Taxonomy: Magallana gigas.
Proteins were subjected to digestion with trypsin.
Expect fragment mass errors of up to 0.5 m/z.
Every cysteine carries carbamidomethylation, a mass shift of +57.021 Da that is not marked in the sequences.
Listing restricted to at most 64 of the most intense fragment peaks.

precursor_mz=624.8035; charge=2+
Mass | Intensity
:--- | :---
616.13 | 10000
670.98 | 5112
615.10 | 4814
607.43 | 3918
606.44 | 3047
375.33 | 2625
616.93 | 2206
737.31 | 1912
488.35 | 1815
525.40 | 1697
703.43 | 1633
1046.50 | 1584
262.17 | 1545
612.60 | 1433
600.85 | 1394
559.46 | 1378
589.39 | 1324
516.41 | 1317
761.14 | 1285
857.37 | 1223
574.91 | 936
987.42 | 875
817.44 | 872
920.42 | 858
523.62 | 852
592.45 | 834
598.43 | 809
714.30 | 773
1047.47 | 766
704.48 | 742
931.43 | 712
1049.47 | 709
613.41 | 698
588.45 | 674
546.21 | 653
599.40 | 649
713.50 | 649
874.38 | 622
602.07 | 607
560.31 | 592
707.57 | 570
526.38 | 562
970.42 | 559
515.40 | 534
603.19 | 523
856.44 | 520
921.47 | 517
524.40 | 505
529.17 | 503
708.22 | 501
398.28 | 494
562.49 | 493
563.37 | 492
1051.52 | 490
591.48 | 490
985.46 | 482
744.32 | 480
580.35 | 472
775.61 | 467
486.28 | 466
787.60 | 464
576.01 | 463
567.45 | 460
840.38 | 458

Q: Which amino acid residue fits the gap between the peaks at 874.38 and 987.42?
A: Between the peaks lies a gap of 113.04, matching leucine or isoleucine (L/I), for which the residue mass is 113.08.

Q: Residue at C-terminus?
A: Arginine, R.

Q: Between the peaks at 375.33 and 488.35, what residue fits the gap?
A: A residue mass of 113.08, that of leucine or isoleucine (L/I), matches the observed gap of 113.02.

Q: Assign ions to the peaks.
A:
262.17 → y2
375.33 → y3
488.35 → y4
703.43 → y6
817.44 → y7
931.43 → y8
1046.50 → y9
559.46 → y10++
546.21 → b5
761.14 → b7
874.38 → b8
987.42 → b9
598.43 → y5-H2O
529.17 → b5-NH3
744.32 → b7-NH3
856.44 → b8-H2O
857.37 → b8-NH3
970.42 → b9-NH3
616.13 → precursor-H2O++
704.48 → y6 isotope
1047.47 → y9 isotope

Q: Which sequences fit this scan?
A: MADNNSQILSR (confidence 99%)

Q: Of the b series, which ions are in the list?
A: b5, b7, b8 and b9.

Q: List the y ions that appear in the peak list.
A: y2, y3, y4, y6, y7, y8, y9 and y10.